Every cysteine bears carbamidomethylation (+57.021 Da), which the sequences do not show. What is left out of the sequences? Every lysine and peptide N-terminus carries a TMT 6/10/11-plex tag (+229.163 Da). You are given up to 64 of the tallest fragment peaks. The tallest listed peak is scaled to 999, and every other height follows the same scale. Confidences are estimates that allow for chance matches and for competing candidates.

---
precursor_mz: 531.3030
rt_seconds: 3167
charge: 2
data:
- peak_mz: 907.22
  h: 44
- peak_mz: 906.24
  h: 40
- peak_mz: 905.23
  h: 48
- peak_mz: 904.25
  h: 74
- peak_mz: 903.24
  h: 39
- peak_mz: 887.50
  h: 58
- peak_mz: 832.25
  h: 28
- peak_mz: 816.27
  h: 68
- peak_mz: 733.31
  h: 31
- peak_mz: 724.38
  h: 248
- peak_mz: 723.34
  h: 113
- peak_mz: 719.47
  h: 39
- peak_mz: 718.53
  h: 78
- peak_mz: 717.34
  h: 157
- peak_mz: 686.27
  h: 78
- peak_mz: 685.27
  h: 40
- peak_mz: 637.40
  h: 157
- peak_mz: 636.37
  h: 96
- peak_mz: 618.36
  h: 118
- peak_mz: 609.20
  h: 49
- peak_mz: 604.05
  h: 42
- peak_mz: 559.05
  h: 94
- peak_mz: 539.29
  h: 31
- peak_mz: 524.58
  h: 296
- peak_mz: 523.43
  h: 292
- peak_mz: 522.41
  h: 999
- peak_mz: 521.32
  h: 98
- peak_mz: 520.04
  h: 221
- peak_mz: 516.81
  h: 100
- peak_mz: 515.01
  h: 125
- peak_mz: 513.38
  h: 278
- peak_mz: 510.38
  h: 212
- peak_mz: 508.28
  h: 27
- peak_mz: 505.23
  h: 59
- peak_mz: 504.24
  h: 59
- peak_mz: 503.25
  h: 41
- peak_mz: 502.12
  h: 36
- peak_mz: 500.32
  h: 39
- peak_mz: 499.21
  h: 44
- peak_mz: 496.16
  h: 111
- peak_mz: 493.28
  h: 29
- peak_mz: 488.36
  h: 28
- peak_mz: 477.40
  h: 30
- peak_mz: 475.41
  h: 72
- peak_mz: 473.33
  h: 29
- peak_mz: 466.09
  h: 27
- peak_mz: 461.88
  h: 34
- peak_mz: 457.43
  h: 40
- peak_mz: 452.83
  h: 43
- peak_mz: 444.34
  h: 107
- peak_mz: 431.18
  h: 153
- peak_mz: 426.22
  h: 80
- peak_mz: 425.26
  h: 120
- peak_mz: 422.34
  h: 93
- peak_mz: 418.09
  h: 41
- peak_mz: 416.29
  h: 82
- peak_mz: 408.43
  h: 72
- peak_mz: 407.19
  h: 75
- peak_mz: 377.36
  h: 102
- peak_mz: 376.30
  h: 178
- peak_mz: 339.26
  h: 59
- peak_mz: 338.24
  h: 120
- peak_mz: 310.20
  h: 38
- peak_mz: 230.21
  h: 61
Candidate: VDCLVAR
How sure: 98%
Not ruled out: none found
Chemical formula: C42[13C]4H81N12[15N]O13S; Share of listed intensity explained: 25%; Source protein: SH2 domain-containing protein 3C (SH2D3C, Q8N5H7); Residues whose order the peaks leave open: C3-L4, V5-A6
Assignments:
ion	m/z
a2	416.29
b2	444.34
parent-H2O++	522.41
y5	618.36
b4	717.34
b4 isotope	718.53
y6	733.31
b6	887.50

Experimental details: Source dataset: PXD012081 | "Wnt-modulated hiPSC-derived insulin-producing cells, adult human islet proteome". The sample analysed here came from Homo sapiens. Sample details: run type: fraction series; material: hiPSC-derived pancreatic endocrine cells and adult pancreatic islets (mixed in TMT pool); extract: basic pH reversed-phase peptide fraction. The protease here was trypsin. Spectra were recorded on Orbitrap Fusion using CID fragmentation. Fragment tolerance: 0.5 m/z.